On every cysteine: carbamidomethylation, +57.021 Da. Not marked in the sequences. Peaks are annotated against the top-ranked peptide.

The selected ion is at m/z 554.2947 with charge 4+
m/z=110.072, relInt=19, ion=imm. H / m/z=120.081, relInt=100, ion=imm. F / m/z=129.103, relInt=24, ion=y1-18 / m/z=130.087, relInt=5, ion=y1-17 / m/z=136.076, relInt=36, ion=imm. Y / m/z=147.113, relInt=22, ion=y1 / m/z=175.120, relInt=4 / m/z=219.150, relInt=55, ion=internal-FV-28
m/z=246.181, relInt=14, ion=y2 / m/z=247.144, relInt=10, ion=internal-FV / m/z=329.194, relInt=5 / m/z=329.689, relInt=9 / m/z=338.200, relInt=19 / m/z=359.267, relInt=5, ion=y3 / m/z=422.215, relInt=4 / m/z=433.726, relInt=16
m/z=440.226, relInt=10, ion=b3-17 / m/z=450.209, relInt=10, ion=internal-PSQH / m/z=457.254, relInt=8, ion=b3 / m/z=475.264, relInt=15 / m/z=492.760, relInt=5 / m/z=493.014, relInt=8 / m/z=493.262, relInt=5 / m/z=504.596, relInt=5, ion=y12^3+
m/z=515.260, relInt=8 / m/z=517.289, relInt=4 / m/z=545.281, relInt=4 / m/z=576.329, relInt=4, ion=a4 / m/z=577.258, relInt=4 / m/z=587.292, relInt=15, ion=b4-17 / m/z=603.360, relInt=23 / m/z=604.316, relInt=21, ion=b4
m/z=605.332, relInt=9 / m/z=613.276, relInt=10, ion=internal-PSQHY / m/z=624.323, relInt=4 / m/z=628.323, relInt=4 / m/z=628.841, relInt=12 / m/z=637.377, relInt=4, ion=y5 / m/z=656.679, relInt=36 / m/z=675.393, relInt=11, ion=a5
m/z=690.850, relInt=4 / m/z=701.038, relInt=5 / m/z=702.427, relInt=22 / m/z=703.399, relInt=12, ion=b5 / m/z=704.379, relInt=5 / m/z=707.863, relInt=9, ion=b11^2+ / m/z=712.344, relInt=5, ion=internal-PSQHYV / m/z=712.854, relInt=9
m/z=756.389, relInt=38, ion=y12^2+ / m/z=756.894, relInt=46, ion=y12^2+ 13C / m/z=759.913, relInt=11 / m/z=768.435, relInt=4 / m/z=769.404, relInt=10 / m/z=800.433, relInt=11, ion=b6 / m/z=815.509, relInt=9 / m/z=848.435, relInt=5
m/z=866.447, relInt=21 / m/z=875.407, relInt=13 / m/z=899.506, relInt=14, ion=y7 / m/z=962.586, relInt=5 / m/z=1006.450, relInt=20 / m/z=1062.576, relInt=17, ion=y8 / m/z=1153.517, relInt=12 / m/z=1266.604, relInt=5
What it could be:
1. [Carbamyl]-EKRFVPSQHYVYMFLVK - 0.99
Mods: carbamylation on the N-terminus | Explained intensity: 60% | Bond coverage: 11 of 16 | Protein: Neutrophil cytosol factor 1 (NCF1, P14598) | Taxon: Homo sapiens | Observed mass: 2213.150 Da

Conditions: Material from Homo sapiens was analysed. Fragmentation was carried out by HCD.